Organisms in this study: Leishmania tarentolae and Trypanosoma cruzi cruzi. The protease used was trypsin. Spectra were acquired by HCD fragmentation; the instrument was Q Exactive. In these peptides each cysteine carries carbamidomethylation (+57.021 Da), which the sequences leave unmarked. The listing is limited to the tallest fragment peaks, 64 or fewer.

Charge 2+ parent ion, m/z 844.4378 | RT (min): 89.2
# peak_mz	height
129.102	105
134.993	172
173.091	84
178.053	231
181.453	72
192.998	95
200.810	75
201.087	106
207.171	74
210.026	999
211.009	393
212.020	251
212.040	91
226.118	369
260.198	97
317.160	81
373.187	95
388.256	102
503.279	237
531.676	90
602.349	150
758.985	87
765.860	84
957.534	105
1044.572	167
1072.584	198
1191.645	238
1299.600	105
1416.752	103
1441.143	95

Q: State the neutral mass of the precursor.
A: Neutral mass: 1686.861 Da; formula: (m/z − 1.00728) × 2.

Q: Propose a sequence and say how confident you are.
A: {"EAAPQFSGQAVVN(deam)GAIK": 0.99}

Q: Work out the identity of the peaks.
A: 129.10 [y1-H2O+], 173.09 [a2+], 201.09 [b2+], 260.20 [y2+], 373.19 [int(PQF)], 388.26 [y4+], 503.28 [y5+], 602.35 [y6+], 957.53 [y10+], 1044.57 [y11+], 1191.65 [y12+], 1416.75 [y14+]

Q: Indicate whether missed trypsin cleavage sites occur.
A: Zero missed sites.